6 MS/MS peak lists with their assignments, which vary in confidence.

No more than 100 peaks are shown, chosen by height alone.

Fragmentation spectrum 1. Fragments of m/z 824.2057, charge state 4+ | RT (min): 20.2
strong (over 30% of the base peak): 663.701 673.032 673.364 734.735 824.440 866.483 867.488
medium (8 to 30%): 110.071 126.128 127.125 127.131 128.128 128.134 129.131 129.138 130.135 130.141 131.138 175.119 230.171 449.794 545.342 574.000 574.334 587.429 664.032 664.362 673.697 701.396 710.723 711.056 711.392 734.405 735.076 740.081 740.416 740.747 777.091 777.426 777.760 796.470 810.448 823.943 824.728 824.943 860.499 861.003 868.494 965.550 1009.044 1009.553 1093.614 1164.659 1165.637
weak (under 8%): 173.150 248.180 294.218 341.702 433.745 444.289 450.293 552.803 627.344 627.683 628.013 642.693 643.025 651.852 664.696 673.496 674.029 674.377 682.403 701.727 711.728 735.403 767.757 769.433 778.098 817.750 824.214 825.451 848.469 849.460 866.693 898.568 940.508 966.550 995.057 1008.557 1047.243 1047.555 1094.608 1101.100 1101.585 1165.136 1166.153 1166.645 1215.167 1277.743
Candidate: (tmt)-K(tmt)PVDEYK(tmt)D(cam)C(cam)HLAQVPSHTVVAR (confidence 0.40); else (tmt)-K(tmt)PVDE(cam)YK(tmt)DC(cam)HLAQVPSHTVVAR (confidence 0.30); else something else (confidence 0.30)
Too few site-determining ions to place the modification firmly.
Annotated peaks (top candidate): imm H 110.071, reporter ion 126.128, reporter ion 127.125, reporter ion 127.131, reporter ion 128.128, reporter ion 128.134, reporter ion 129.131, reporter ion 129.138, reporter ion 130.135, reporter ion 130.141, reporter ion 131.138, y1 175.119, cleaved tag 230.171, b1^2 294.218, y6^2 341.702, y8^2 433.745, y4 444.289, b4^2 449.794, b4^2 M+1 450.293, y5 545.342, b8^3 574.000, b8^3 M+1 574.334, b1 587.429, b9^3 627.344, b9^3 M+1 627.683, b9^3 M+2 628.013, b10^3 673.032, b10^3 M+1 673.364, b10^3 M+2 673.697, b10^3 M+3 674.029, y6 682.403, b11^3 710.723, b11^3 M+1 711.056, b11^3 M+2 711.392, b11^3 M+3 711.728, b12^3 734.405, b12^3 M+1 734.735, b12^3 M+2 735.076, y7 769.433, b13^3 777.091, b13^3 M+1 777.426, b13^3 M+2 777.760, b13^3 M+3 778.098, y8-H2O 848.469, y8-NH3 849.460, b8^2 860.499, b8^2 M+1 861.003, y8 866.483, y8 M+1 867.488, y8 M+2 868.494, b4 898.568, b9^2 940.508, y9 965.550, y9 M+1 966.550, b10^2 1009.044, b10^2 M+1 1009.553, y10 1093.614, y10 M+1 1094.608, b12^2 1101.100, y11 1164.659, b13^2 1165.136, y12 1277.743

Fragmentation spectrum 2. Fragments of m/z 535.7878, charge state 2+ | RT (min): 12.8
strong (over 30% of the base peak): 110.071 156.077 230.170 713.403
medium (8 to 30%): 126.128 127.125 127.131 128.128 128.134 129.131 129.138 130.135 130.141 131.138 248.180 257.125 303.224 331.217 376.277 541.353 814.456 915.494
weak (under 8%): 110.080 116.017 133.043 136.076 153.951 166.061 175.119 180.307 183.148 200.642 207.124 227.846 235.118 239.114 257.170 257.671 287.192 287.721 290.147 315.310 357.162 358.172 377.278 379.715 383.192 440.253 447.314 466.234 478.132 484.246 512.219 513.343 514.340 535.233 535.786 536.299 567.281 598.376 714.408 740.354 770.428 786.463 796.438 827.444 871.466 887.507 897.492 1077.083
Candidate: (tmt)-TPLGDTTH (confidence 0.99)
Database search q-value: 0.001
Order not fixed by the main ion series: P2-L3
Annotated peaks: imm H 110.071, reporter ion 126.128, reporter ion 127.125, reporter ion 127.131, reporter ion 128.128, reporter ion 128.134, reporter ion 129.131, reporter ion 129.138, reporter ion 130.135, reporter ion 130.141, reporter ion 131.138, y1 156.077, cleaved tag 230.170, y2-H2O 239.114, y2 257.125, a1 303.224, b1 331.217, y3 358.172, int(PLGD) 383.192, parent^2 535.786, b3 541.353, b4 598.376, b5 713.403, b5 M+1 714.408, y7 740.354, b6-H2O 796.438, b6 814.456, a7 887.507, b7-H2O 897.492, b7 915.494

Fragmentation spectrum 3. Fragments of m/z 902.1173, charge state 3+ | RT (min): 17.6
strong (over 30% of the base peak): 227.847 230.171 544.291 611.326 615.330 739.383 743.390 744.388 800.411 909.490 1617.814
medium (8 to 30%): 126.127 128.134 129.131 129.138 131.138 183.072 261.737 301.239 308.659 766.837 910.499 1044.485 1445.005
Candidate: (tmt)-GEAGAQGPM(ox)GPSGPAGARGIQGPQGPR picked at isotope +1 (confidence 0.55); else (tmt)-GEAGAQGP(ox)MGPSGPAGARGIQGPQGPR picked at isotope +1 (confidence 0.20); else (tmt)-GEAGAQGPMGP(ox)SGPAGARGIQGPQGPR picked at isotope +1 (confidence 0.05); else (tmt)-GEAGAQGPMGPSGP(ox)AGARGIQGPQGPR picked at isotope +1 (confidence 0.05); else something else (confidence 0.15)
Too few site-determining ions to place the modification firmly.
Annotated peaks (top candidate): reporter ion 126.127, reporter ion 128.134, reporter ion 129.131, reporter ion 129.138, reporter ion 131.138, cleaved tag 230.171, b4 544.291, y6 611.326, b5 615.330, y7 739.383, b6 743.390, b6 M+1 744.388, b7 800.411, y9 909.490, y9 M+1 910.499, b9 1044.485

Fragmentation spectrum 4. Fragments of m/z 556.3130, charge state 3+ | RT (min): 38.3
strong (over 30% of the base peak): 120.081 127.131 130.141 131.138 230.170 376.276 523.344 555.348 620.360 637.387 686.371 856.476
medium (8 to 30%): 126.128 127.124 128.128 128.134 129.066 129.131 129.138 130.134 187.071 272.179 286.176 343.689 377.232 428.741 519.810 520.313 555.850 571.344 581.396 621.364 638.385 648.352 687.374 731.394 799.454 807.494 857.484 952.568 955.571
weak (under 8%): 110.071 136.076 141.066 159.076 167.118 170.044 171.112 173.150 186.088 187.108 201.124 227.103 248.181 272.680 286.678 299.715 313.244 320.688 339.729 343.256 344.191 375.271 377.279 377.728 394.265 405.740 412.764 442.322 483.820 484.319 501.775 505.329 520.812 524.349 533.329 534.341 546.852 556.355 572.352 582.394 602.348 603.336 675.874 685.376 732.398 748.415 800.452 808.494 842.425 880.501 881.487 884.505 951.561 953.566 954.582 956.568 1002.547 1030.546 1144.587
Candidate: (tmt)-NVQDLVEDFK(tmt) picked at isotope +2 (confidence 0.95)
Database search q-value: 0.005
Order not fixed by the main ion series: N1-Q3, V6-D8
Annotated peaks: imm F 120.081, reporter ion 126.128, reporter ion 127.124, reporter ion 127.131, reporter ion 128.128, reporter ion 128.134, reporter ion 129.131, reporter ion 129.138, reporter ion 130.134, reporter ion 130.141, reporter ion 131.138, cleaved tag 230.170, y1 376.276, y1 M+1 377.279, y2 523.344, y2 M+1 524.349, b3 571.344, b3 M+1 572.352, y3-H2O 620.360, y3-H2O M+1 621.364, b4 686.371, b4 M+1 687.374, b5 799.454, b5 M+1 800.452, b6-H2O 880.501, b6-NH3 881.487

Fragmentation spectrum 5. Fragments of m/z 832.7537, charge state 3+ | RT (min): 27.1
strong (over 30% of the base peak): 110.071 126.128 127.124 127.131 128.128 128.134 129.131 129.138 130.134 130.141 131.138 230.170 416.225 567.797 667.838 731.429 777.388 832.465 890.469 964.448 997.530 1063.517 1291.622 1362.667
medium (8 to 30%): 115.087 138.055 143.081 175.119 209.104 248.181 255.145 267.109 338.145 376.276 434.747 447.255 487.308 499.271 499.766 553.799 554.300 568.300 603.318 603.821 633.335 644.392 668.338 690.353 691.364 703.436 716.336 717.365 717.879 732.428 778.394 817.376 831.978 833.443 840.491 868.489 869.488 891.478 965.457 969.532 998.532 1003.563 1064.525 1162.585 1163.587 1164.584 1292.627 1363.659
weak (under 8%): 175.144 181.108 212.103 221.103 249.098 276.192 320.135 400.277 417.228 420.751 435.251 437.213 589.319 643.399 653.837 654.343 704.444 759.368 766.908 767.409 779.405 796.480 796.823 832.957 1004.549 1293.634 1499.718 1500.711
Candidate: (tmt)-GISPFHEHAEVVFTANDSGPR (confidence 0.99)
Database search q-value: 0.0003
Order not fixed by the main ion series: G1-I2, P4-F5, A15-D17, S18-P20
Annotated peaks: imm H 110.071, reporter ion 126.128, reporter ion 127.124, reporter ion 127.131, reporter ion 128.128, reporter ion 128.134, reporter ion 129.131, reporter ion 129.138, reporter ion 130.134, reporter ion 130.141, reporter ion 131.138, y1 175.119, int(HA-CO) 181.108, int(HA) 209.104, cleaved tag 230.170, int(HE-H2O) 249.098, y2-NH3 255.145, int(HE) 267.109, int(EHA-H2O) 320.135, int(EHA) 338.145, b2 400.277, y4 416.225, y4 M+1 417.228, b6^2 434.747, b6^2 M+1 435.251, int(HAEV) 437.213, b3 487.308, b7^2 499.271, b8^2 567.797, b8^2 M+1 568.300, b9^2 603.318, b9^2 M+1 603.821, b10^2 667.838, b10^2 M+1 668.338, a5 703.436, a5 M+1 704.444, y7 716.336, b11^2 717.365, b5 731.429, b5 M+1 732.428, b12^2 766.908, b12^2 M+1 767.409, y8 817.376, a6 840.491, b6 868.489, b6 M+1 869.488, y9 964.448, y9 M+1 965.457, a7 969.532, b7 997.530, b7 M+1 998.532, y10 1063.517, y10 M+1 1064.525, y11 1162.585, y11 M+1 1163.587, y11 M+2 1164.584, y12 1291.622, y12 M+1 1292.627, y12 M+2 1293.634, y13 1362.667, y13 M+1 1363.659, y14 1499.718, y14 M+1 1500.711

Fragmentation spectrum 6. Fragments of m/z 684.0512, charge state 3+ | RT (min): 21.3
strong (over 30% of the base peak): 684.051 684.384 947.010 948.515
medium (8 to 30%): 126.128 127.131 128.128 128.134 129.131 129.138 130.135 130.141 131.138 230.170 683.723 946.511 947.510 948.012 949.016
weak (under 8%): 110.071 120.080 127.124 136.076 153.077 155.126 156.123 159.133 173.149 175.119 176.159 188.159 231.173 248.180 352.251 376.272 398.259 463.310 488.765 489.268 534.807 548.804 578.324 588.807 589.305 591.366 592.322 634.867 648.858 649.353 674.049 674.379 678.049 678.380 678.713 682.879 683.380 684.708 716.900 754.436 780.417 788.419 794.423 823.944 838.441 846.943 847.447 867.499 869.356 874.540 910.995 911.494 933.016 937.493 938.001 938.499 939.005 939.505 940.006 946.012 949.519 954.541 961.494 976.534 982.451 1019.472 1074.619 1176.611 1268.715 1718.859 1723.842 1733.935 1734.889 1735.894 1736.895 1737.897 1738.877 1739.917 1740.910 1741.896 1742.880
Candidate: (tmt)-SK(tmt)AEAESLYQSK(tmt) and a sodium ion in place of a proton (+21.982 Da), position not fixed by the fragments (confidence 0.90)
Annotated peaks: reporter ion 126.128, reporter ion 127.124, reporter ion 127.131, reporter ion 128.128, reporter ion 128.134, reporter ion 129.131, reporter ion 129.138, reporter ion 130.135, reporter ion 130.141, reporter ion 131.138, imm Y 136.076, cleaved tag 230.170, cleaved tag M+1 231.173, y1 376.272, y2 463.310, b6^2 548.804, y8^2 588.807, y8^2 M+1 589.305, y3 591.366, b7^2 592.322, b8^2 648.858, parent-H2O^3 678.049, parent-H2O^3 M+1 678.380, parent-H2O^3 M+2 678.713, parent^3 684.051, parent^3 M+1 684.384, y4 754.436, b10^2 794.423, y5 867.499, b4 874.540, y6 954.541, y8 1176.611, y11 1733.935

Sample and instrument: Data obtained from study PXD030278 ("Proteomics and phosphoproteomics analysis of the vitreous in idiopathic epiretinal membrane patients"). The sample under study is from Homo sapiens. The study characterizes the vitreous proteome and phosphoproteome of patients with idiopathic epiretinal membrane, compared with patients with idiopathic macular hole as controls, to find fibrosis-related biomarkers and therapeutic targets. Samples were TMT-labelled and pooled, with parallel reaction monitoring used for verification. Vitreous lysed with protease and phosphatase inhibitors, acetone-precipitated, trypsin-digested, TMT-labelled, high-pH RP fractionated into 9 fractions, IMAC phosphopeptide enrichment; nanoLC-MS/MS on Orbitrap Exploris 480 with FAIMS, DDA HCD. Sample details: material: vitreous humor. The enzyme used for digestion was trypsin. Fragmentation: HCD; instrument: Orbitrap Exploris 480.